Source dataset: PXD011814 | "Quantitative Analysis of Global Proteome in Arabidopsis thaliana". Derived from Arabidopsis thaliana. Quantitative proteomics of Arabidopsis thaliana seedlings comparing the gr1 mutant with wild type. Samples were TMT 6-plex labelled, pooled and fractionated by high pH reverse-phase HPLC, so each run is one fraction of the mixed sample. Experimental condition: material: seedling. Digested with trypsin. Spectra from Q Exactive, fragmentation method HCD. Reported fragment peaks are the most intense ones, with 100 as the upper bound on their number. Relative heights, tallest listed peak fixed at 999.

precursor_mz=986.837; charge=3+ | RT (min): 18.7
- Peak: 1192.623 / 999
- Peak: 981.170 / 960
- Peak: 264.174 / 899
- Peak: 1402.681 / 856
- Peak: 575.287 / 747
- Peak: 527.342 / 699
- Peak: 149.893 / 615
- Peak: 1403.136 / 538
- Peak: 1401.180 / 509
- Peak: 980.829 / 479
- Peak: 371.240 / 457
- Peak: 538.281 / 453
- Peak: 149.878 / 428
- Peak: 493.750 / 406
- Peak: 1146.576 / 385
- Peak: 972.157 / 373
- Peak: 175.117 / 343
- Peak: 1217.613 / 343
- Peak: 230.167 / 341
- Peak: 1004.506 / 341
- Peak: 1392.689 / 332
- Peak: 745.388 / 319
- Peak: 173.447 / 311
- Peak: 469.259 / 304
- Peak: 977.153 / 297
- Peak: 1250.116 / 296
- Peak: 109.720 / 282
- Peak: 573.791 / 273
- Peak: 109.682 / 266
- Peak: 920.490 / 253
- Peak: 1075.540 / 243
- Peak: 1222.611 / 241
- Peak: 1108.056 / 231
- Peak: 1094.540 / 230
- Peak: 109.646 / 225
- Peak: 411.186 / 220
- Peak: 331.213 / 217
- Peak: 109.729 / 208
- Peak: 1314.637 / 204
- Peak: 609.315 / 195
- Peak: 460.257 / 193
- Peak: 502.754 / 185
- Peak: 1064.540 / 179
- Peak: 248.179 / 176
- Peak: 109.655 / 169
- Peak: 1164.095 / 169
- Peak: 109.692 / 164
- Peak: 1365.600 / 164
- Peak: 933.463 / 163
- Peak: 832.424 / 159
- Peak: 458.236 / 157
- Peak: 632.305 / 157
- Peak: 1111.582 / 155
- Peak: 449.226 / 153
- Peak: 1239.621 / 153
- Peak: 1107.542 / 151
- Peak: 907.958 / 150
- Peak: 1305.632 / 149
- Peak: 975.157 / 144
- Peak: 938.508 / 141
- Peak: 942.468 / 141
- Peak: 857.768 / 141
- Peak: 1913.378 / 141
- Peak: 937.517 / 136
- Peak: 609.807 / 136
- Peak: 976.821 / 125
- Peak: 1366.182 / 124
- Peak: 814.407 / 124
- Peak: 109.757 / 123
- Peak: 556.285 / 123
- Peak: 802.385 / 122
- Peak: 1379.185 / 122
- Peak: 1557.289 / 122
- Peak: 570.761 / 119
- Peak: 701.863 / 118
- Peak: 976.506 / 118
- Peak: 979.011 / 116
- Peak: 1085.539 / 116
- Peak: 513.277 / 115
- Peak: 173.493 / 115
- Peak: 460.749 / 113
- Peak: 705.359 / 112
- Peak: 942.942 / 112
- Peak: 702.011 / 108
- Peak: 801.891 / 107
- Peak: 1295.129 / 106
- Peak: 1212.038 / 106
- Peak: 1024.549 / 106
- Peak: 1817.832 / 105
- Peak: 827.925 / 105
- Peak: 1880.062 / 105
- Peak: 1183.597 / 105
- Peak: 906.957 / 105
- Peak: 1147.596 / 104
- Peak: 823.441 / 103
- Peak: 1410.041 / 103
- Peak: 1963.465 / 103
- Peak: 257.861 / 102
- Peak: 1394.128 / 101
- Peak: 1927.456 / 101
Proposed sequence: (+229.16)-TEDGLSTAAAASGSTAVQSSPPTDRPVR [near certain, 99%]
Modified residues: a TMT 6/10/11-plex tag on the N-terminus
Elemental formula: C119[13C]4H205N36[15N]O47
Backbone bonds with an ion: 19 of 27
Protein's organism: Arabidopsis thaliana
Precursor neutral mass: 2957.489 Da
Ion assignments: y1 = 175.117, whole tag = 230.167, y4^2+ = 264.174, b1 = 331.213, y3 = 371.240, int(PPTD) = 411.186, b2 = 460.257, y8-NH3^2+ = 460.749, y8^2+ = 469.259, y4 = 527.342, y10^2+ = 556.285, b3 = 575.287, b4 = 632.305, b5 = 745.388, b6-H2O = 814.407, y7-NH3 = 823.441, y16^2+ = 827.925, b6 = 832.424, y18^2+ = 906.957, y8-NH3 = 920.490, b7 = 933.463, y8 = 937.517, y19^2+ = 942.468, a8 = 976.506, precursor-H2O^3+ = 980.829, precursor-NH3^3+ = 981.170, b8 = 1004.506, y9 = 1024.549, b9 = 1075.540, y10-NH3 = 1094.540, y23^2+ = 1107.542, y10 = 1111.582, b10 = 1146.576, y24^2+ = 1164.095, y25-H2O^2+ = 1183.597, y25^2+ = 1192.623, b11 = 1217.613, y11-NH3 = 1222.611, y11 = 1239.621, y26^2+ = 1250.116, y27-H2O^2+ = 1305.632, y27^2+ = 1314.637, b27^2+ = 1392.689